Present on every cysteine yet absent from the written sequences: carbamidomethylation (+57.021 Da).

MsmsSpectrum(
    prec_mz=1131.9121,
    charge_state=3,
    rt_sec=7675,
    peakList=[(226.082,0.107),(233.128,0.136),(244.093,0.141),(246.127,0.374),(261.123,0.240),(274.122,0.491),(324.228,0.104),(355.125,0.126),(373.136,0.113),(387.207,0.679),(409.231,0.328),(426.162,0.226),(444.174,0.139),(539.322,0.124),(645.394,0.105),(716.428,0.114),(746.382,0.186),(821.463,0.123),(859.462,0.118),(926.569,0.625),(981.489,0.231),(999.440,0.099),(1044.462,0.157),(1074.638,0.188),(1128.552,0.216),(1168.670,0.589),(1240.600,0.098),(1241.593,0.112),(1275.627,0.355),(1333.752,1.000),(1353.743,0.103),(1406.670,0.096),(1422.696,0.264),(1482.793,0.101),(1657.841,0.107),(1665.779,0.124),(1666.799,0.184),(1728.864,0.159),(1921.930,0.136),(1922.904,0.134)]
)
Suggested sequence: ENEAVLQYCVDHQITFIPYFPLASGILAGK, possible
Observed mass: 3392.714 Da
Identified fragments: 645.394 = y_7, 716.428 = y_8, 926.569 = y_10, 1333.752 = y_13, 244.093 = b_2, 373.136 = b_3, 444.174 = b_4, 226.082 = b_2-H2O, 355.125 = b_3-H2O, 426.162 = b_4-H2O, 539.322 = int(PLASGI)

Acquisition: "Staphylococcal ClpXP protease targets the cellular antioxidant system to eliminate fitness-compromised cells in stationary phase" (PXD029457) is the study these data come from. The analysed material came from Staphylococcus aureus. Protease: trypsin. MS/MS acquired on Orbitrap Fusion Lumos.